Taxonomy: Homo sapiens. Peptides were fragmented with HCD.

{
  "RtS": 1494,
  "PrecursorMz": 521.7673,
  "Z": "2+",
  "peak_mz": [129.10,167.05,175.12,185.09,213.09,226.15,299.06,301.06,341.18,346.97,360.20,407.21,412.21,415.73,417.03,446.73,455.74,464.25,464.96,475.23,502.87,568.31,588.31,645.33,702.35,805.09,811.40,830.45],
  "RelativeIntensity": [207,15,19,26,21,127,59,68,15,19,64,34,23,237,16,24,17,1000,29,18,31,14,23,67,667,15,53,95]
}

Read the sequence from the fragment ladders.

Neutral precursor mass: 1041.520 Da, from m/z 521.7673 at charge 2+.

From a start of water plus a proton (19.018), the y ions read from the C-terminal end:
y1 175.12: +156.10 = R
y3 360.20: +185.08 = tentatively A + N, or G + Q, order unknown
y4 475.23: +115.03 = D
y5 588.31: +113.08 = L/I
y6 645.33: +57.02 = G
y7 702.35: +57.02 = G
y8 830.45: +128.10 = K
Taking the last y ion from MH+ leaves 212.08 = tentatively D + P, order unknown

b ladder (N-terminus first), start = proton (1.007):
b2 213.09: +212.08 = tentatively D + P, order unknown
b3 341.18: +128.09 = K
b? 568.31: +227.13 = tentatively A + R, or L/I + N, or Q + V, order unknown

That gives [gap 212.08]KGGLD[gap 185.08]R; these steps do not settle the rest. Any L could be I.

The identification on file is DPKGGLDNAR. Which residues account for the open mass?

212.08: DP, 212.080 by calculation
185.08: NA, 185.080 by calculation
The peptide's calculated mass is 1041.520 Da.

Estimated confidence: firm
Interpreted peaks: 175.12 y1; 360.20 y3; 475.23 y4; 588.31 y5; 645.33 y6; 702.35 y7; 830.45 y8; 415.73 y8++; 464.25 y9++; 213.09 b2; 341.18 b3; 568.31 b6; 407.21 y8-NH3++; 455.74 y9-NH3++; 185.09 a2; 226.15 PK internal